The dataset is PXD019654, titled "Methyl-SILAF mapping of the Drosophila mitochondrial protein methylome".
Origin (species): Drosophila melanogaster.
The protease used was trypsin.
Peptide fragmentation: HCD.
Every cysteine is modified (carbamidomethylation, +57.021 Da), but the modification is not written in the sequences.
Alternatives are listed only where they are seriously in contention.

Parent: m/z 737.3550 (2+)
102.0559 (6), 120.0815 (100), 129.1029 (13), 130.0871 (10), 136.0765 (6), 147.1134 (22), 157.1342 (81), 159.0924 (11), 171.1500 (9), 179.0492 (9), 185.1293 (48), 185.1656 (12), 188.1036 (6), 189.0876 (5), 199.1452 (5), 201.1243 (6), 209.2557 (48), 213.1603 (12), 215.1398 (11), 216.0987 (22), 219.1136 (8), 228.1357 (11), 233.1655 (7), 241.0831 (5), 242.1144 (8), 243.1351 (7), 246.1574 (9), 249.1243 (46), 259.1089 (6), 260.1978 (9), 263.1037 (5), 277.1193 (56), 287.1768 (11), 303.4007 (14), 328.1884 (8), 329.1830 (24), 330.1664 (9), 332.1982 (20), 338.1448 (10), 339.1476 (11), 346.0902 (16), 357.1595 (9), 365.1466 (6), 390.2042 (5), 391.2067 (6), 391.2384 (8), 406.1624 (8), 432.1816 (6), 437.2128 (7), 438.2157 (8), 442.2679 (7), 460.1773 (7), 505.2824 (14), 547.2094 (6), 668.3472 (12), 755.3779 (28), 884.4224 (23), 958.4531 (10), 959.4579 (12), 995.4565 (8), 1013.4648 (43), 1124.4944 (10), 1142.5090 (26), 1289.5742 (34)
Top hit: AIFEEESYNMIK
ID confidence: secure
Mods: none
Precursor mass error: +6.6 ppm
Matched intensity: 62%
Protein match: Farnesyl pyrophosphate synthase (Fpps, Q7KN61)
Organism: Drosophila melanogaster
Peptide ends: one end was not made by the enzyme
Order not fixed by the main ion series: A1-I2
Interpreted peaks: 102.0559 = Imm-E | 120.0815 = Imm-F | 129.1029 = y1-H2O | 130.0871 = y1-NH3 | 136.0765 = Imm-Y | 147.1134 = y1 | 157.1342 = a2 | 185.1293 = b2 | 249.1243 = FE-CO internal | 259.1089 = FE-H2O internal | 260.1978 = y2 | 277.1193 = FE internal | 332.1982 = b3 | 365.1466 = SYN internal | 390.2042 = IFE internal | 391.2384 = y3 | 406.1624 = FEE internal | 505.2824 = y4 | 668.3472 = y5 | 755.3779 = y6 | 884.4224 = y7 | 995.4565 = y8-H2O | 1013.4648 = y8 | 1124.4944 = y9-H2O | 1142.5090 = y9 | 1289.5742 = y10